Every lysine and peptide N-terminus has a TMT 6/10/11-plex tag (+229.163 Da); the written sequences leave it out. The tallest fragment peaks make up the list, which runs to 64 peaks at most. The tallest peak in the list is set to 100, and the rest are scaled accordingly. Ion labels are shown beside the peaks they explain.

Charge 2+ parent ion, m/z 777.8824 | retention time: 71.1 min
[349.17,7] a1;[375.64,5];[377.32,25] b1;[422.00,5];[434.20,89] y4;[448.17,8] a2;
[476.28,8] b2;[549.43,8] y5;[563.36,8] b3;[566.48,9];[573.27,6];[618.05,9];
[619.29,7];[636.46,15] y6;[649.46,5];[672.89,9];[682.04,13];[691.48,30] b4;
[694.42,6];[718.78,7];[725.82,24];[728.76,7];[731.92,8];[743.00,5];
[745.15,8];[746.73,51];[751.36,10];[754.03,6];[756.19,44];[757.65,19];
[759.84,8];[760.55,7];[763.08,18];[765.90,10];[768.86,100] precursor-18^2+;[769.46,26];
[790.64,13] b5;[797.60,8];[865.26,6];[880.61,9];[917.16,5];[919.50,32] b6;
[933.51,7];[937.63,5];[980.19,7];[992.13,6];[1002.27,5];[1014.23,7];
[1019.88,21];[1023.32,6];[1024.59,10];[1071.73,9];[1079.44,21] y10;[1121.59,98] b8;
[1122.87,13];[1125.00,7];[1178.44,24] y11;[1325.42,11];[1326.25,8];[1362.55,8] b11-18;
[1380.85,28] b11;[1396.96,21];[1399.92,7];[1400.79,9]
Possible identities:
* FVSQVESDSGDR [almost certain]
Modified residues: only the fixed ones
Theoretical neutral mass: 1553.7525 Da
Mass error: -1.4 ppm
Explained intensity: 50%
Bond coverage: 9 of 11
Organism: Mus musculus
Neutral mass: 1553.750 Da

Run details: Biological source: Mus musculus. The protein sample was treated with trypsin for digestion. Tandem mass spectra were obtained on Orbitrap Fusion Lumos by means of CID fragmentation. Low-resolution MS/MS; allow 0.5 m/z on fragment masses.